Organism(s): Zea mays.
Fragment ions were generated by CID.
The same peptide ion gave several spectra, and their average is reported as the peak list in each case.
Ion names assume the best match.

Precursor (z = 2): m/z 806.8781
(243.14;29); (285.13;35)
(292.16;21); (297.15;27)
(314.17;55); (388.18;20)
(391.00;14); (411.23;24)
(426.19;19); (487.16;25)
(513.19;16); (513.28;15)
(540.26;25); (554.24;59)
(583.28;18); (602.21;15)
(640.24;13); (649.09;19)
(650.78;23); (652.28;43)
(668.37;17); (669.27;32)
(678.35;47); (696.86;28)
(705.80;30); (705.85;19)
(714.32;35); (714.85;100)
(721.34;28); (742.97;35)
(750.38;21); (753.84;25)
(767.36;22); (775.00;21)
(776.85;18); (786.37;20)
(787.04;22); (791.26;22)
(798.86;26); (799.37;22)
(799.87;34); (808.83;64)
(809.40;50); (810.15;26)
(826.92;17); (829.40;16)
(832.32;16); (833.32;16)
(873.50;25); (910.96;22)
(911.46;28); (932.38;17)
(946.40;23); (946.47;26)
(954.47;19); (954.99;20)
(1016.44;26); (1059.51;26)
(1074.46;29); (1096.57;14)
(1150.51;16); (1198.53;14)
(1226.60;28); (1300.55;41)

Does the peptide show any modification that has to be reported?
No.

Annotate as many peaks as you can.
{"y4": 554.24, "y5 +D": 669.27, "y6 +Y": 832.32, "y8 +AL": 1016.44, "y12 2+": 714.32, "b3 +KGQ": 314.17, "b4 +P": 411.23, "b5 +E": 540.26, "b10": 1059.51, "y12-NH3 2+": 705.80, "b3-NH3": 297.15, "y6 iso1": 833.32}

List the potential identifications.
KGQPEGALYDYEDK
Estimated confidence: confident

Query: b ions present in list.
b3, b4, b5 and b10.

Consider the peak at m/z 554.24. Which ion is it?
Peak at m/z 554.24, assigned y4: the last 4 residues (YEDK), charge 1+.

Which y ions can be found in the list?
y4, y5, y6, y8 and y12.